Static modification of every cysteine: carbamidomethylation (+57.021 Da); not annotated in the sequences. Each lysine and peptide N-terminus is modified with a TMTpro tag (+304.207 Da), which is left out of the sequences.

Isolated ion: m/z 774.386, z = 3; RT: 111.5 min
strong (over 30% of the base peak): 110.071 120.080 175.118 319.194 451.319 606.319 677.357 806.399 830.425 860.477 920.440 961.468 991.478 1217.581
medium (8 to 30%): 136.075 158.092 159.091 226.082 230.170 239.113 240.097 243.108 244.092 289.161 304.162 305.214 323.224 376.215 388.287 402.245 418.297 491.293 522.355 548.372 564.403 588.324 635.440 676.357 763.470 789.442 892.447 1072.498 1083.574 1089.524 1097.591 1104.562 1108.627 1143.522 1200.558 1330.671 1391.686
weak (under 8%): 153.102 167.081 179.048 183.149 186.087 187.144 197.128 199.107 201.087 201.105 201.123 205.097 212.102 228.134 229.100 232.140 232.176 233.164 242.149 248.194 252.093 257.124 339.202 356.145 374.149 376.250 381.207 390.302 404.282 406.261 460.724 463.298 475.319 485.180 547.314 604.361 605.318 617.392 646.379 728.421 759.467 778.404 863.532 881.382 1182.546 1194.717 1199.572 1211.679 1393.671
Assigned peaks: 175.118 = y1 +R; 232.140 = y2 +G; 289.161 = y3 +G; 402.245 = y4 +L; 588.324 = y5 +W; 830.425 = y8 +GGQ; 961.468 = y9 +M; 1089.524 = y10 +Q; 1217.581 = y11 +Q; 1330.671 = y12 +I; 491.293 = b1 +W; 606.319 = b2 +D; 677.357 = b3 +A; 806.399 = b4 +E; 920.440 = b5 +N; 991.478 = b6 +A; 1104.562 = b7 +I; 158.092 = y1-NH3; 1072.498 = y10-NH3; 1200.558 = y11-NH3; 463.298 = a1; 778.404 = a4; 892.447 = a5; 186.087 = internal NA; 201.087 = internal AE; 226.082 = internal EN-H2O; 228.134 = internal LGG; 242.149 = internal IQ; 243.108 = internal GGQ; 244.092 = internal EN; 257.124 = internal QQ; 374.149 = internal QMGG; 159.091 = W immonium; 305.214 = whole tag
Likeliest peptide: WDAENAIQQMGGQWLGGR
Estimated confidence: confident, 99%
Modified residues: only the fixed ones
Calculated mass: 2320.1343 Da
Matched intensity: 54%
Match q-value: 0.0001
Protein: Cytotoxic granule associated RNA binding protein TIA1 (Tia1, P52912)
Species: Mus musculus
Measured neutral mass: 2320.136 Da

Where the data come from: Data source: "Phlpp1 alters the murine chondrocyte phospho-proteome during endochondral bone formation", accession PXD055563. The material is from Mus musculus. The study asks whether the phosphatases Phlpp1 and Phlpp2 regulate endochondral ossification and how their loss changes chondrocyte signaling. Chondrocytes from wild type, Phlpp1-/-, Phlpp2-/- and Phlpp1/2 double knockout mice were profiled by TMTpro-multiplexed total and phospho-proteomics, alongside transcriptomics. Conditions of this sample: material: chondrocytes; extract: total protein (unenriched); fraction: 10. Proteolysis was carried out with trypsin. These spectra were measured on Orbitrap Fusion Lumos.